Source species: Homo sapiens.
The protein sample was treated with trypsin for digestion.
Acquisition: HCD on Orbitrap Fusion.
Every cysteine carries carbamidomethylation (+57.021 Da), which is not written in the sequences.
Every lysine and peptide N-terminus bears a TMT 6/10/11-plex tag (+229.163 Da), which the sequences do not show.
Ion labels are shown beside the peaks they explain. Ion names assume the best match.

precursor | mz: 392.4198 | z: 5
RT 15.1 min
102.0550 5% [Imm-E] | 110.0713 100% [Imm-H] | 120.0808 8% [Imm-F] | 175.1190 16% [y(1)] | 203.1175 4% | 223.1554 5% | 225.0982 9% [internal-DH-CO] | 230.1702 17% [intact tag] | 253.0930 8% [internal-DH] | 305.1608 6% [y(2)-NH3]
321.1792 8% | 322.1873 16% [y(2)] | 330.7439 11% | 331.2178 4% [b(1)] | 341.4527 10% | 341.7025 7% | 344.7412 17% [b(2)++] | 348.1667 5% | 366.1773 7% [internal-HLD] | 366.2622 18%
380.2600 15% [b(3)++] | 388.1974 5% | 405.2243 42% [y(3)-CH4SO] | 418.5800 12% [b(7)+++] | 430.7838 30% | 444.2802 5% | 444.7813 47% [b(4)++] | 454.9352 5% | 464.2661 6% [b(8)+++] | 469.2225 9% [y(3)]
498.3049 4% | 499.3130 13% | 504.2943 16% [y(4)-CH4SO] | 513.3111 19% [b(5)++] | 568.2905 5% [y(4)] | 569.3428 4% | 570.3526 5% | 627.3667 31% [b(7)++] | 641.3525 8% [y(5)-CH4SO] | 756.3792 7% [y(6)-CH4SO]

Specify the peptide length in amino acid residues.
A total of 12 residues.

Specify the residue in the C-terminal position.
Arginine (R)

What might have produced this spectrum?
{"TKAEHLDHVM[Oxidation]FR": "99%"}